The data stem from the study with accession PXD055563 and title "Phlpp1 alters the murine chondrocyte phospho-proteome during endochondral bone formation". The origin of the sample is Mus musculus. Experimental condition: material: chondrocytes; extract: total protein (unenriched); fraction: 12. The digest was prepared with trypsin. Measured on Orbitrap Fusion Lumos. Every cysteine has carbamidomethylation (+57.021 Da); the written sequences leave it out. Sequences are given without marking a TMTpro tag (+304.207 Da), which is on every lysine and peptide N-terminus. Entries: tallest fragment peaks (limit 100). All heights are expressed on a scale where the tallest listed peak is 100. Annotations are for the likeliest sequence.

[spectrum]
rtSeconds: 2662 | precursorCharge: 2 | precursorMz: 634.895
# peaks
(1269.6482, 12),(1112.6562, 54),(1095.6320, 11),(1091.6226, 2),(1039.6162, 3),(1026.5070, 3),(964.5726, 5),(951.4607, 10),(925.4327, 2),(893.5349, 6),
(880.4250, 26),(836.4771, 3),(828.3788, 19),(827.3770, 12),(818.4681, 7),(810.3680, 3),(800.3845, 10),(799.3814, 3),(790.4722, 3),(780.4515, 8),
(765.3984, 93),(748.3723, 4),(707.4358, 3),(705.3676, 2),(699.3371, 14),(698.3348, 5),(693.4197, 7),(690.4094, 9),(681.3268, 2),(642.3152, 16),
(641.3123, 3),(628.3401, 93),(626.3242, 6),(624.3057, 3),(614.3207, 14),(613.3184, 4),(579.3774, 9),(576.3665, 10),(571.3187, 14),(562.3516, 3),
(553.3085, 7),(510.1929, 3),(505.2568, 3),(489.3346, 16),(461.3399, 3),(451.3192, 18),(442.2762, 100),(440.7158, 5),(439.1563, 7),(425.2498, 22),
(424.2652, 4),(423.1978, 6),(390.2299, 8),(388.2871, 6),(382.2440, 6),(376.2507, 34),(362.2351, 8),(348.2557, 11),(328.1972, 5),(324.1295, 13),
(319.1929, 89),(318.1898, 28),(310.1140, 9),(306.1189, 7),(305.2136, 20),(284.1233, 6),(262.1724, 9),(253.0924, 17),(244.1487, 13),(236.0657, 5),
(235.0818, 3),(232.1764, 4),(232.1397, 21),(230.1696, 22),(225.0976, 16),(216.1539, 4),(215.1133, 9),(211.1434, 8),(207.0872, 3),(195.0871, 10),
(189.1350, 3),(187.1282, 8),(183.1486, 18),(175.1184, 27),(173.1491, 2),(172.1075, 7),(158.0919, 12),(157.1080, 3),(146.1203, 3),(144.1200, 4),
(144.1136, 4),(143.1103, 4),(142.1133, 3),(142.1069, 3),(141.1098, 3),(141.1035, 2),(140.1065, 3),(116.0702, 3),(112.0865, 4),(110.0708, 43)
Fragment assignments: -
Top candidate: none found
Measured neutral mass: 1267.775 Da